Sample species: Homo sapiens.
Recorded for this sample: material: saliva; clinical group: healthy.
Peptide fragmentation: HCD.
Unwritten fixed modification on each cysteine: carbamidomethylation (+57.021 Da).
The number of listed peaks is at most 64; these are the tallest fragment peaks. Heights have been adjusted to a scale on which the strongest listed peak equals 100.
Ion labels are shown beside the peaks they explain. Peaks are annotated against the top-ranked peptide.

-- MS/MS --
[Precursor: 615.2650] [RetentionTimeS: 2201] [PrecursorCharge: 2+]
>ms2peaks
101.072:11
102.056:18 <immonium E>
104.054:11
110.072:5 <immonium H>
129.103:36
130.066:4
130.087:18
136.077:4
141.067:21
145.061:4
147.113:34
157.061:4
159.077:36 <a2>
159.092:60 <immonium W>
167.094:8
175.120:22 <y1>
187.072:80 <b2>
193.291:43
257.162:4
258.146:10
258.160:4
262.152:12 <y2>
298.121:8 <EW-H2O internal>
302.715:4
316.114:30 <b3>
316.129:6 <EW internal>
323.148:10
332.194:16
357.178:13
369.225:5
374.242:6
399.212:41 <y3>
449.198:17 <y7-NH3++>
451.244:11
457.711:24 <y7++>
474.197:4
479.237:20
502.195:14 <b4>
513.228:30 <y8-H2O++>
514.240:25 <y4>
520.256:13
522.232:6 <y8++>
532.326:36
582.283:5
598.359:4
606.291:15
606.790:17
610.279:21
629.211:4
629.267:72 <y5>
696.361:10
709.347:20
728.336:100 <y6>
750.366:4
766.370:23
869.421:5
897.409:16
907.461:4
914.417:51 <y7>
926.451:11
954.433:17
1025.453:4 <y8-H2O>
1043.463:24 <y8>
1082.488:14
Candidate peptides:
* GEEWVDDHSR - 0.99
Formula: C51H72N16O20 | Theoretical neutral mass: 1228.5109 Da | Mass error: +3.7 ppm | Explained intensity: 56% | Backbone bonds with an ion: 8 of 9 | Source protein: Cornulin (CRNN, Q9UBG3)